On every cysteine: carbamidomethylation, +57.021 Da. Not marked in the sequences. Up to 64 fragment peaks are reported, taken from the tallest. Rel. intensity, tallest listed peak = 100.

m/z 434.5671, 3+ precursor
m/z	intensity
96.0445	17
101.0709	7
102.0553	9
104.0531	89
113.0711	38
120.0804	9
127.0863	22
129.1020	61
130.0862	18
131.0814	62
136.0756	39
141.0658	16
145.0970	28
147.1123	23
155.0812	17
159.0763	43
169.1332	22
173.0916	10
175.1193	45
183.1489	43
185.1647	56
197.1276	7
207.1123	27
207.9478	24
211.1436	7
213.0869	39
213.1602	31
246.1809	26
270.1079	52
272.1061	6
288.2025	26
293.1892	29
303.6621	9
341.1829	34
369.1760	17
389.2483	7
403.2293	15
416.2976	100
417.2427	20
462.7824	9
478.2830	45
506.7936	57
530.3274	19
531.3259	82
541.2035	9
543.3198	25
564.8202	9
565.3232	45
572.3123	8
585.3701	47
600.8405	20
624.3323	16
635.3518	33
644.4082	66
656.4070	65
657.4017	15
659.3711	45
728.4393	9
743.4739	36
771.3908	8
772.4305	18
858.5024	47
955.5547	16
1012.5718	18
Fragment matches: 147.1123 y1, 416.2976 y3, 531.3259 y4, 644.4082 y5, 743.4739 y6, 858.5024 y7, 955.5547 y8, 478.2830 y8++, 1012.5718 y9, 506.7936 y9++, 572.3123 y10++, 159.0763 b2, 129.1020 y1-H2O, 130.0862 y1-NH3, 141.0658 b2-H2O, 272.1061 b3-H2O, 541.2035 b6-H2O, 131.0814 a2, 270.1079 internal-GPD, 369.1760 internal-GPDV, 104.0531 imm M
Putative IDs: {"GTMGPDVIDIRK": "99%"}
PTMs: none
Cleavages seen: 9 of 11
Precursor neutral mass: 1300.679 Da

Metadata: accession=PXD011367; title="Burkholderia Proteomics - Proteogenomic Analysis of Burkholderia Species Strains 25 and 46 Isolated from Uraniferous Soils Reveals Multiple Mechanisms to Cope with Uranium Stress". Organism of origin: Burkholderia sp. H5.7(2011). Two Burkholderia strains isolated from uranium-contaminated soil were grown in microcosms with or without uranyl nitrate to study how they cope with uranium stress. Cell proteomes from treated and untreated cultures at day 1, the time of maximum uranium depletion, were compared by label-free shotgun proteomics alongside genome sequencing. Sample details: strain: SRS-46; genome: SAMN08567954; material: cells; treatment: untreated (no uranium); dose: 0 µM uranium; time: 1 day; medium: 4 M medium with 0.04% yeast extract. Protein cleavage by trypsin. Mass spectrometer: Q Exactive.